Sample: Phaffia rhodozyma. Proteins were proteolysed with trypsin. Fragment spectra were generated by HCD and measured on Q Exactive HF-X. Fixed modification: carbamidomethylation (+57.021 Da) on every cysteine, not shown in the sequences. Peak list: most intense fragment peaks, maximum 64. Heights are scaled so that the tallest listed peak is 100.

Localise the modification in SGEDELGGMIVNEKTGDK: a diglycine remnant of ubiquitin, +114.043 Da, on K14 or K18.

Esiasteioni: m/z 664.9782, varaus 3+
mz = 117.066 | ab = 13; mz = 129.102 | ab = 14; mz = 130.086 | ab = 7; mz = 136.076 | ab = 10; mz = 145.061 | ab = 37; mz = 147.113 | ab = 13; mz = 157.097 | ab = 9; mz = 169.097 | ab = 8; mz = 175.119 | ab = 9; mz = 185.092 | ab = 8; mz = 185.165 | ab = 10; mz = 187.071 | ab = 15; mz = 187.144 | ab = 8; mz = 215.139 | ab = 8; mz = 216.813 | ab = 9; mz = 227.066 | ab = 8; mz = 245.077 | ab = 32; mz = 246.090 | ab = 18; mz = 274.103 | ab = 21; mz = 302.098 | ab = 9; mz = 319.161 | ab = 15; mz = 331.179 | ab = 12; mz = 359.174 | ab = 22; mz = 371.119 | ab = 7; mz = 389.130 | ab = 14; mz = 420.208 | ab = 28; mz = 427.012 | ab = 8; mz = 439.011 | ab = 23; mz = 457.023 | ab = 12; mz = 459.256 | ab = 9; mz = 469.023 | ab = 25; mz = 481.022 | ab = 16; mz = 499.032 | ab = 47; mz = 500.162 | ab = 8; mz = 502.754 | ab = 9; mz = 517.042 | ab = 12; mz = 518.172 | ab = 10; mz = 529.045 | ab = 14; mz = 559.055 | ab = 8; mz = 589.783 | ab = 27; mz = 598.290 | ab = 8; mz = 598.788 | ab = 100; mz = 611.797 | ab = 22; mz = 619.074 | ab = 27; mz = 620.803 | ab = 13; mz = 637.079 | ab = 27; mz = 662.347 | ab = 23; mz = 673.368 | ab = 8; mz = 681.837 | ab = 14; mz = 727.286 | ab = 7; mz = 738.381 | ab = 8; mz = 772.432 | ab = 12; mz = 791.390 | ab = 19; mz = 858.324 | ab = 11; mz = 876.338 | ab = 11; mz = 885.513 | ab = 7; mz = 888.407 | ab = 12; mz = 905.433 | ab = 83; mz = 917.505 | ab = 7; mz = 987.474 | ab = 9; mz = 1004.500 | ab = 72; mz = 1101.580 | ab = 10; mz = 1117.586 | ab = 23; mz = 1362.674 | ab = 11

For y1 at 147.113, y3 at 319.161 and y4 at 420.208, K14 gives a match and placement on K18 gives none. The modification is assigned to K14: SGEDELGGMIVNEK[GG]TGDK.

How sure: almost certain, 99%
Fragment ions: y1 (147.11); y3 (319.16); y4 (420.21); y5 (662.35); y6 (791.39); y7 (905.43); y8 (1004.50); y8^2 (502.75); y9 (1117.59); y12 (1362.67); y12^2 (681.84); y13^2 (738.38); b2 (145.06); b3 (274.10); b4 (389.13); b5 (518.17); b9 (876.34); y1-H2O (129.10); y1-NH3 (130.09); y7-NH3 (888.41); y8-NH3 (987.47); b4-H2O (371.12); b5-H2O (500.16); b8-H2O (727.29); b9-H2O (858.32); a2 (117.07); GE internal (187.07); ED-H2O internal (227.07); ED internal (245.08); GGM internal (246.09); GED internal (302.10); LGGM internal (359.17)